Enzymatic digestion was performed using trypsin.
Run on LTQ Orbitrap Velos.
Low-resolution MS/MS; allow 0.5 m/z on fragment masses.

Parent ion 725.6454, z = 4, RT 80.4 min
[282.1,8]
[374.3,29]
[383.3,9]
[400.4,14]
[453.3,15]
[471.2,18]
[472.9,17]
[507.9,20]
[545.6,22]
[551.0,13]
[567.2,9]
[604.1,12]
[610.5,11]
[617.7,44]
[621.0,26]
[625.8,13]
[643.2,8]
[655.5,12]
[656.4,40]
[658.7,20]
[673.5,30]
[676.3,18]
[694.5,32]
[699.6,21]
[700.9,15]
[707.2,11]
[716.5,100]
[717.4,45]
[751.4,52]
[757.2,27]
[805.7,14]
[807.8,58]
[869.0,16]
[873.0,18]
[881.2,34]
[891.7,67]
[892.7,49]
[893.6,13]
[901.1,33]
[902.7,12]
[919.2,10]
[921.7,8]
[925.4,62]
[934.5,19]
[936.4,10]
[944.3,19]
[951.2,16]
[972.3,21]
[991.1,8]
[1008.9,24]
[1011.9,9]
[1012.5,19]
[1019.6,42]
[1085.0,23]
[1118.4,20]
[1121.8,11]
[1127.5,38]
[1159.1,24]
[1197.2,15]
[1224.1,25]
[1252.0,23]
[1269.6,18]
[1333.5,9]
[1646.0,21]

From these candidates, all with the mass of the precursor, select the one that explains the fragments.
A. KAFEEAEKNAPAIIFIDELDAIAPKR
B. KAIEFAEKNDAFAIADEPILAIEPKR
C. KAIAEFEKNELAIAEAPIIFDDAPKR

KAFEEAEKNAPAIIFIDELDAIAPKR (A).

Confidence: 0.99
What each peak is: 891.7 is y16^2 | 807.8 is y14^2 | 751.4 is y13^2 | 656.4 is y18^3 | 1127.5 is y10 | 901.1 is y24^3 | 694.5 is y12^2 | 673.5 is b18^3 | 757.2 is b14^2 | 621.0 is y11^2 | 1159.1 is b21^2 | 1008.9 is b18^2 | 1118.4 is b10 | 944.3 is b17^2 | 1012.5 is y9 | 1269.6 is b12-17 | 471.2 is y4 | 676.3 is b6 | 453.3 is y4-18 | 400.4 is y3 | 655.5 is y6 | 383.3 is y3-17